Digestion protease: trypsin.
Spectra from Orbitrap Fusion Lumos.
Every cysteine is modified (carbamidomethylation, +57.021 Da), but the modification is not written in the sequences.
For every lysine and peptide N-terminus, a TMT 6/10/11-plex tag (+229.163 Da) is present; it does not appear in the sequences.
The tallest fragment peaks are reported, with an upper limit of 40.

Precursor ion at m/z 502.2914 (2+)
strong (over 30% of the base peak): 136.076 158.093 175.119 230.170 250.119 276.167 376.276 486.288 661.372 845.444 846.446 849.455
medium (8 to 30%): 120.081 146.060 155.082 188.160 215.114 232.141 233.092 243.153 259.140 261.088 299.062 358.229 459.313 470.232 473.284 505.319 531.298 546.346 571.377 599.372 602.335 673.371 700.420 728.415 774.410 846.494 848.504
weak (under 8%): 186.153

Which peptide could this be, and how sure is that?
* TAEAAVGR	highly likely, 90%
* GAQIETR	less likely, 5%
The evidence is split between these peptides.

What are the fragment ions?
y1-NH3+ 158.093
y1+ 175.119
y2-NH3+ 215.114
intact tag 230.170
y2+ 232.141
y5+ 473.284
b3+ 531.298
b4+ 602.335
b5+ 673.371

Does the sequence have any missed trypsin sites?
No missed cleavages.

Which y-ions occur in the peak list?
y1, y2 and y5.